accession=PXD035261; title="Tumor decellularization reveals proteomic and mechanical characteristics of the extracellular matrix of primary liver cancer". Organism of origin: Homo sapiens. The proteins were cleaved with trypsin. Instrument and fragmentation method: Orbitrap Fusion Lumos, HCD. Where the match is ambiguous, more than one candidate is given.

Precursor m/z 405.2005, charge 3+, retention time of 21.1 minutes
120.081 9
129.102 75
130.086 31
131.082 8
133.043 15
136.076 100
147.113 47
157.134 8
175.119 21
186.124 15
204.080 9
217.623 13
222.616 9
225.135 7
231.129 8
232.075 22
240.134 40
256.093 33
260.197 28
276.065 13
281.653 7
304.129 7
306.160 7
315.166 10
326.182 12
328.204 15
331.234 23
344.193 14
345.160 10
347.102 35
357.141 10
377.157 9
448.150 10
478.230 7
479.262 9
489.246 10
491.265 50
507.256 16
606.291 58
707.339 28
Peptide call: GKGTYTDC[+57.0215]AIK, 99%
Modifications: carbamidomethylation on C8 | Matched intensity: 74% | Protein match: Collagen alpha-1(VI) chain (COL6A1, P12109) | Location: 124-134 | Order not shown by the fragments: G1-K2, G3-T4
Peak labels: 147.113 y1, 260.197 y2, 331.234 y3, 491.265 y4, 606.291 y5, 707.339 y6, 186.124 b2, 344.193 b4, 507.256 b5, 129.102 y1-18, 130.086 y1-17, 225.135 b3-18, 326.182 b4-18, 489.246 b5-18, 479.262 a5, 204.080 int(C[+57.0215]A-28), 232.075 int(C[+57.0215]A), 276.065 int(DC[+57.0215]), 345.160 int(C[+57.0215]AI), 347.102 int(DC[+57.0215]A), 448.150 int(TDC[+57.0215]A), 133.043 imm C(cam), 136.076 imm Y